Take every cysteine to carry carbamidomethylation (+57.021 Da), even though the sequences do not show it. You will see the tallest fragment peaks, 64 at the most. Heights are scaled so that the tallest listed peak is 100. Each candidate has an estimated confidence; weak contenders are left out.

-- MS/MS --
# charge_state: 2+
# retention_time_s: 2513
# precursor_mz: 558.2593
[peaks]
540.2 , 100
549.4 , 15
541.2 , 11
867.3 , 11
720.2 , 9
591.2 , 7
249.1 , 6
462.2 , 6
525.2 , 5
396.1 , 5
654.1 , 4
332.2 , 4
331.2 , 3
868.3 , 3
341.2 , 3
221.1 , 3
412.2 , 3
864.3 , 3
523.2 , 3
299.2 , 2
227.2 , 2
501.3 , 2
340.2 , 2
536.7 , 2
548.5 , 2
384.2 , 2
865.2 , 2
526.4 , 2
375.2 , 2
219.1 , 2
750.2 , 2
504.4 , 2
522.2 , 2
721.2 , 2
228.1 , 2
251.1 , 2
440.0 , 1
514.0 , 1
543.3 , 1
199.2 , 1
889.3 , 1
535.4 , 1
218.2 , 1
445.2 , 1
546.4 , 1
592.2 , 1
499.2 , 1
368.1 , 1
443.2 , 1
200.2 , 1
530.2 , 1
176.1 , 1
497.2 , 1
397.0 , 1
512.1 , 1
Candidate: [Gln->pyro-Glu]-QHFEESSLR
ID confidence: firm, 99%
Theoretical neutral mass: 1114.5043 Da; Mass error: -0.3 ppm; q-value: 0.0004; Taxon: Escherichia coli; Stretches of unproven order: Q1-H2, S6-R9
Peaks accounted for: 549.4 (precursor-H2O^2+), 867.3 (y7), 720.2 (y6), 591.2 (y5), 249.1 (b2), 462.2 (y4), 525.2 (b4), 396.1 (b3), 654.1 (b5), 868.3 (y7 isotope), 221.1 (a2), 526.4 (b4 isotope), 721.2 (y6 isotope), 592.2 (y5 isotope), 397.0 (b3 isotope)

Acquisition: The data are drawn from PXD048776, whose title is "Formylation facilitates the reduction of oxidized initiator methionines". The biological source of the sample is Escherichia coli. Recorded for this sample: method: C18 nanoLC, Orbitrap Fusion Lumos, positive mode, DDA CID. Digestion was done with trypsin. Fragmentation method: CID. Expect fragment mass errors of up to 0.5 m/z.